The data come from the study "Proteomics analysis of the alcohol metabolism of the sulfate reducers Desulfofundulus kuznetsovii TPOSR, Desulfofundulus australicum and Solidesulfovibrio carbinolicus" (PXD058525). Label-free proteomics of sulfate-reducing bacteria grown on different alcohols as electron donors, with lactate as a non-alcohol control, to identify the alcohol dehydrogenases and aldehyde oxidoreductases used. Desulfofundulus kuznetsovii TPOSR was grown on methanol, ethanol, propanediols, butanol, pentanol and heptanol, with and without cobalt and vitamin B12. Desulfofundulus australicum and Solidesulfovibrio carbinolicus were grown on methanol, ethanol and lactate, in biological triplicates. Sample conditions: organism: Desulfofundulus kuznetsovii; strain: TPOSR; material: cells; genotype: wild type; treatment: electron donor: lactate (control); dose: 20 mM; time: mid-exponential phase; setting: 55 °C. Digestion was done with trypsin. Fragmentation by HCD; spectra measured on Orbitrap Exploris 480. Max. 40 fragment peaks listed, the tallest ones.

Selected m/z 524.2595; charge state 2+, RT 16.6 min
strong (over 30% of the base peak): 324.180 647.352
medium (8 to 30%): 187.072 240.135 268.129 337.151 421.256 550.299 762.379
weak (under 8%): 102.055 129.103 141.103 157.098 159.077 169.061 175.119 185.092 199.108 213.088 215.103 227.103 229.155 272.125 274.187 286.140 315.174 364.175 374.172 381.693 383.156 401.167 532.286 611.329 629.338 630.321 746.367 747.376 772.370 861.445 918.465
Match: EGVDPEFVR - 99%
Modifications: none
Formula: C46H70N12O16
Calculated monoisotopic mass: 1046.5033 Da
Backbone bonds with an ion: 8 of 8
Protein match: Phosphomethylpyrimidine synthase (SAMN02745218_00836, A0A1M4WI17)
Location: 24-32
Measured neutral mass: 1046.504 Da
Fragment ions: y5 (647.35) | y5 2+ (324.18) | y6 (762.38) | y3 (421.26) | b2 (187.07) | b3-H2O (268.13) | y4 (550.30) | b4-H2O (383.16) | y1 (175.12) | y6 2+ (381.69) | b2-H2O (169.06) | y2 (274.19) | internal-PE (227.10) | internal-VD (215.10) | y7 (861.45) | y8 (918.47) | a1 (102.06) | y5-NH3 (630.32) | y5-H2O 2+ (315.17) | internal-GV-CO (129.10) | y4-H2O (532.29) | b3 (286.14) | y5-H2O (629.34) | internal-PE-CO (199.11) | internal-PEF (374.17) | internal-GVD (272.13) | a2 (159.08) | internal-GV (157.10) | internal-DP (213.09) | b4 (401.17) | internal-DP-CO (185.09)